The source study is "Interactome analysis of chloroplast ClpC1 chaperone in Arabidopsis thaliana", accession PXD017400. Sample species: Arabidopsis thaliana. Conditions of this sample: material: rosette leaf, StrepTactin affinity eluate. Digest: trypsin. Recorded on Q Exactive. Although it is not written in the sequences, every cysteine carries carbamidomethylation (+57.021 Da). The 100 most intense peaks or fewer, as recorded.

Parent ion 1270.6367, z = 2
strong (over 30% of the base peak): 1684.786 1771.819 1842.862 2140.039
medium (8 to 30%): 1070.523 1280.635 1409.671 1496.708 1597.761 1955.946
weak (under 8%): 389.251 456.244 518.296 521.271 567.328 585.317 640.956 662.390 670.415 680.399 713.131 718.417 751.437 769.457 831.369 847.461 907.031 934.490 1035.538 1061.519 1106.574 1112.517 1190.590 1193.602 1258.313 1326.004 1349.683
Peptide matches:
* VLTSPSIASSTSESSATSETVETLR (confidence 0.99)
Modified residues: none
Cleavages seen: 17 of 24
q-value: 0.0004
Neutral mass: 2539.259 Da
Residues whose order the peaks leave open: V1-S4, P5-S6, T20-V21, T23-R25
Interpreted peaks:
389.251 y3
456.244 internal PSIAS
518.296 y4
585.317 b6
680.399 b7-H2O
718.417 y6
751.437 b8-H2O
769.457 b8
847.461 y7
934.490 y8
1035.538 y9
1061.519 y21-H2O^2
1070.523 y21^2
1106.574 y10
1193.602 y11
1280.635 y12
1409.671 y13
1496.708 y14
1597.761 y15
1684.786 y16
1771.819 y17
1842.862 y18
1955.946 y19
2140.039 y21